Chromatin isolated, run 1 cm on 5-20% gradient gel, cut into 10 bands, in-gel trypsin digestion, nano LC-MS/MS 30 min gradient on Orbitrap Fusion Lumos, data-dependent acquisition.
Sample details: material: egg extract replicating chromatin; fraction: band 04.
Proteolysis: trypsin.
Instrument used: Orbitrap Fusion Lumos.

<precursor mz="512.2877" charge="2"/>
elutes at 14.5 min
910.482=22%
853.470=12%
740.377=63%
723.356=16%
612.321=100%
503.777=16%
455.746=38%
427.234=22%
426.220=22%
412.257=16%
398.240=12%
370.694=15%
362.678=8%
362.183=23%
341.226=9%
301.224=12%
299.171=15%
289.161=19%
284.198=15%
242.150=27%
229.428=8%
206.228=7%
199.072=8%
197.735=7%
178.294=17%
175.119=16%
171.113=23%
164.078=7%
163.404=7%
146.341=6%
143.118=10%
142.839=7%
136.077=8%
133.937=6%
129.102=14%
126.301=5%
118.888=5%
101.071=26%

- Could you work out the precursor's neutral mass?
  1022.561 Da, from (m/z − 1.00728) × 2.

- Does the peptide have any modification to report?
  No, none to report.

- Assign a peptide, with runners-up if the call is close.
  LGLQVSHNR
Conf.: almost certain

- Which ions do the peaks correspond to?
  imm. Q at 101.071, a2 at 143.118, b2 at 171.113, y1 at 175.119, internal LQ at 242.150, b3 at 284.198, y2 at 289.161, internal GLQ at 299.171, y6-NH3++ at 362.183, y6++ at 370.694, internal GLQV at 398.240, b4 at 412.257, y3 at 426.220, y7++ at 427.234, y8++ at 455.746, prec-NH3++ at 503.777, y5 at 612.321, y6-NH3 at 723.356, y6 at 740.377, y7 at 853.470, y8 at 910.482

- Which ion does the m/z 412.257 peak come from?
  The ion observed at m/z 412.257 is b4. It represents the first 4 residues (LGLQ), charge 1+.

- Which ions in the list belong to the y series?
  y1, y2, y3, y5, y6, y7 and y8.

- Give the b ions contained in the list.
  b2, b3 and b4.

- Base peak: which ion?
  The ion observed at m/z 612.321 is y5. It represents the last 5 residues (VSHNR), charge 1+.